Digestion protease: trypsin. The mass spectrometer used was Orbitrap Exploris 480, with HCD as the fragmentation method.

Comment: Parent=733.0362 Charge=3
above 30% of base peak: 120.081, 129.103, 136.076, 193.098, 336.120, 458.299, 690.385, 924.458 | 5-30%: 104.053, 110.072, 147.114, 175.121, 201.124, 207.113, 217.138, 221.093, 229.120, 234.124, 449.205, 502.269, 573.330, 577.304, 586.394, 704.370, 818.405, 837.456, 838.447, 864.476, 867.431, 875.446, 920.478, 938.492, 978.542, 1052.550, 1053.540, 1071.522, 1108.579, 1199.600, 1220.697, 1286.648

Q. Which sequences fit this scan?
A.
#1 KGYDIIFTTSFGYMDPTIK 99%

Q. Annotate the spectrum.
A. 120.081 is immonium F; 924.458 is y8; 136.076 is immonium Y; 458.299 is y4; 193.098 is GY-28 internal; 129.103 is y1-18; 690.385 is b6; 336.120 is GYD internal; 704.370 is y6; 837.456 is b7; 201.124 is DI-28 internal; 221.093 is GY internal; 867.431 is y7; 1071.522 is y9; 147.114 is y1; 1108.579 is b10-18; 229.120 is DI internal; 573.330 is y5; 104.053 is immonium M; 577.304 is b5; 449.205 is GYDI internal; 938.492 is b8